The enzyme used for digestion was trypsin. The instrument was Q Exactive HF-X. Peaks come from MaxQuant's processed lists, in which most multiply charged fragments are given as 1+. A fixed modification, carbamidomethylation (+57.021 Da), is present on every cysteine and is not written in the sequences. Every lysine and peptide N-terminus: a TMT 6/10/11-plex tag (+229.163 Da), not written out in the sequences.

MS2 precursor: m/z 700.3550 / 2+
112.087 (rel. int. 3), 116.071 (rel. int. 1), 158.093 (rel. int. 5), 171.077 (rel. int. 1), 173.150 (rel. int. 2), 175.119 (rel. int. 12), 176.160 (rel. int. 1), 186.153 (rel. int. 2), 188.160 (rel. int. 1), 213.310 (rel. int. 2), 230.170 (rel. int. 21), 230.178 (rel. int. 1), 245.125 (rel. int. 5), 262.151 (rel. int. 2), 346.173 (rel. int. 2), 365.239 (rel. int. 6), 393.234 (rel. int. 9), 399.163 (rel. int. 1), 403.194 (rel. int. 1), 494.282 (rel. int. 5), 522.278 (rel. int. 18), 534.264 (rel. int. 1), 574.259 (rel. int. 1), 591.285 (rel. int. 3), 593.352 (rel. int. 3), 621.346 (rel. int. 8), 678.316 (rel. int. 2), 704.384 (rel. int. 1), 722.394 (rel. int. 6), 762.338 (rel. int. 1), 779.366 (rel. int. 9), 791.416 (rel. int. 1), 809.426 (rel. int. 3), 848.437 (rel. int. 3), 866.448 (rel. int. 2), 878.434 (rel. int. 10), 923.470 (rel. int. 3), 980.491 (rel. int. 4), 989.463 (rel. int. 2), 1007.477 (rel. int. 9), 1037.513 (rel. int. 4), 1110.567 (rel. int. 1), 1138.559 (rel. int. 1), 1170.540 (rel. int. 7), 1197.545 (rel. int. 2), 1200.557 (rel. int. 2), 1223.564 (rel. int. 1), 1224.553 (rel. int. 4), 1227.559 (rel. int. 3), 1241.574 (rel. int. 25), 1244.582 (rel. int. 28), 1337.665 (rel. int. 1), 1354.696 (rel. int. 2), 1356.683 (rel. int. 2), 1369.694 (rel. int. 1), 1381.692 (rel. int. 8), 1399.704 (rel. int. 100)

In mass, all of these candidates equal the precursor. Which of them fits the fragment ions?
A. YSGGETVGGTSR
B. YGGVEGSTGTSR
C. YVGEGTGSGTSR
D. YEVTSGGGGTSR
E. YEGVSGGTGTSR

D

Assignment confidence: secure
Identified fragments: y1 (175.119) | y2 (262.151) | y6 (534.264) | y7 (591.285) | y8 (678.316) | y9 (779.366) | y10 (878.434) | y11 (1007.477) | b1 (393.234) | b2 (522.278) | b3 (621.346) | b4 (722.394) | b5 (809.426) | b6 (866.448) | b7 (923.470) | b8 (980.491) | b9 (1037.513) | b10 (1138.559) | y1-NH3 (158.093) | y2-NH3 (245.125) | y3-NH3 (346.173) | y4-NH3 (403.194) | y7-NH3 (574.259) | y9-NH3 (762.338) | y11-H2O (989.463) | b4-H2O (704.384) | b5-H2O (791.416) | b6-H2O (848.437) | a1 (365.239) | a2 (494.282) | a3 (593.352) | a10 (1110.567) | parent (1399.704) | immonium R-NH3 (112.087) | intact tag (230.170)